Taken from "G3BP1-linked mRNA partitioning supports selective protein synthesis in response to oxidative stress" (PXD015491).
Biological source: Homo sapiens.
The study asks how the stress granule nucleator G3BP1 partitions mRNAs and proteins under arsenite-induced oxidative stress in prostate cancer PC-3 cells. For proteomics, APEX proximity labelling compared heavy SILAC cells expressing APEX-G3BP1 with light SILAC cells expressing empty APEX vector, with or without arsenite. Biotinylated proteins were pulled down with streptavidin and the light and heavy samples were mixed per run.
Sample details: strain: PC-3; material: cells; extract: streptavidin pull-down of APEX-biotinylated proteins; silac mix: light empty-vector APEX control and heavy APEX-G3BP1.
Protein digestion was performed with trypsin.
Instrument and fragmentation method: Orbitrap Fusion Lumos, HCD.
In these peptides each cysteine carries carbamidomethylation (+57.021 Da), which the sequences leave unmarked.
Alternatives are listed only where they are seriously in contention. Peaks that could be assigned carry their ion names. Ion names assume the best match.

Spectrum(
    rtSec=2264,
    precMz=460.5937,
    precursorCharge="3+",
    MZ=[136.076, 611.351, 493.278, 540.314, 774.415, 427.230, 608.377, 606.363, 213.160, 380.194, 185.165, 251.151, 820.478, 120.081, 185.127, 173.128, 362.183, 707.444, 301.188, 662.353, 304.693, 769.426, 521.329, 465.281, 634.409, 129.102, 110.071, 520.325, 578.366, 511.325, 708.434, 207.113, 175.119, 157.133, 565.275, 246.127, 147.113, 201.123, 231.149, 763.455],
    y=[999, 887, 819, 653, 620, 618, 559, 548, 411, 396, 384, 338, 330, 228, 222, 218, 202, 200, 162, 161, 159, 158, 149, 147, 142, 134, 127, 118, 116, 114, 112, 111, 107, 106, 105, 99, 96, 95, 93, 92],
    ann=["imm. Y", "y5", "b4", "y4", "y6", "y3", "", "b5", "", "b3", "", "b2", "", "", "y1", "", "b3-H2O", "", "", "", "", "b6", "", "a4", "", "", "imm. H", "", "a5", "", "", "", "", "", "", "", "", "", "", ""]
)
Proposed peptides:
- HLEIIYAINQR[Label:13C(6)15N(4)]: confident, 99%
Mass error: -0.3 ppm
Share of listed intensity explained: 60%
From protein: Glycogen phosphorylase, brain form (PYGB, P11216)
Organism: Homo sapiens
Neutral mass: 1378.759 Da
Order not shown by the fragments: H1-L2, N9-Q10